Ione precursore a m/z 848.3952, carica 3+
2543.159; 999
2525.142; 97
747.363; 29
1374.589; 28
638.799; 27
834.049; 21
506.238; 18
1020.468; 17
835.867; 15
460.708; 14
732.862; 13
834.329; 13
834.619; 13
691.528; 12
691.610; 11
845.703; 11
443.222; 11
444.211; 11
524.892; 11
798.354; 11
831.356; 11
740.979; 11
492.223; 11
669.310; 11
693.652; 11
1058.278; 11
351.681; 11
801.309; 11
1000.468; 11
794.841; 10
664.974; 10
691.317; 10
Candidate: RETTTGTTTGFNNYDLHQTEEK (60%)
What each peak is:
2543.159; 999 [p]
2525.142; 97 [n/a]
747.363; 29 [b7]
1374.589; 28 [n/a]
638.799; 27 [y10^2+]
834.049; 21 [n/a]
506.238; 18 [y4]
1020.468; 17 [n/a]
835.867; 15 [n/a]
460.708; 14 [n/a]
732.862; 13 [n/a]
834.329; 13 [n/a]
834.619; 13 [n/a]
691.528; 12 [n/a]
691.610; 11 [n/a]
845.703; 11 [n/a]
443.222; 11 [n/a]
444.211; 11 [n/a]
524.892; 11 [n/a]
798.354; 11 [n/a]
831.356; 11 [n/a]
740.979; 11 [n/a]
492.223; 11 [n/a]
669.310; 11 [n/a]
693.652; 11 [n/a]
1058.278; 11 [n/a]
351.681; 11 [n/a]
801.309; 11 [n/a]
1000.468; 11 [n/a]
794.841; 10 [n/a]
664.974; 10 [n/a]
691.317; 10 [b13^2+]

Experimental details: Enzymatic digestion was performed using trypsin. The mass spectrometer used for acquisition was timsTOF Pro.